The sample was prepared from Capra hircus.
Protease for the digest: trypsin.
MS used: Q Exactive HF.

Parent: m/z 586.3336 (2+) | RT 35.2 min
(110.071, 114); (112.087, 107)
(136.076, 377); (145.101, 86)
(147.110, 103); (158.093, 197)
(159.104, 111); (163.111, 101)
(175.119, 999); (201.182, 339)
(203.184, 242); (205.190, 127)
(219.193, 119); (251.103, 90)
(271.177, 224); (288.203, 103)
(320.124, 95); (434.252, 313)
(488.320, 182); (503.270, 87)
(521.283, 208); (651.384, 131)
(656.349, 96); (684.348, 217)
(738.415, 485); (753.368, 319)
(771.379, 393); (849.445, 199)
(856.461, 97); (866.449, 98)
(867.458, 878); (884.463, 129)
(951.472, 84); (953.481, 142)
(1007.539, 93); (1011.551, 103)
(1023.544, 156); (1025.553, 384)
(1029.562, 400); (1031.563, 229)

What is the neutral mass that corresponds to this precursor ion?
From (m/z − 1.00728) × 2 we get 1170.653 Da.

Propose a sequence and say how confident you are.
(itraq8)-ESYSLLR - very high

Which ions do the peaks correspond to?
112.087 imm(R-NH3) | 136.076 imm(Y) | 158.093 y1-NH3 | 175.119 y1 | 251.103 int SY | 271.177 y2-NH3 | 288.203 y2 | 434.252 b1 | 488.320 y4 | 503.270 b2-H2O | 521.283 b2 | 651.384 y5 | 656.349 a3 | 684.348 b3 | 738.415 y6 | 753.368 b4-H2O | 771.379 b4 | 866.449 b5-H2O | 884.463 b5

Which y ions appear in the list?
y1, y2, y4, y5 and y6.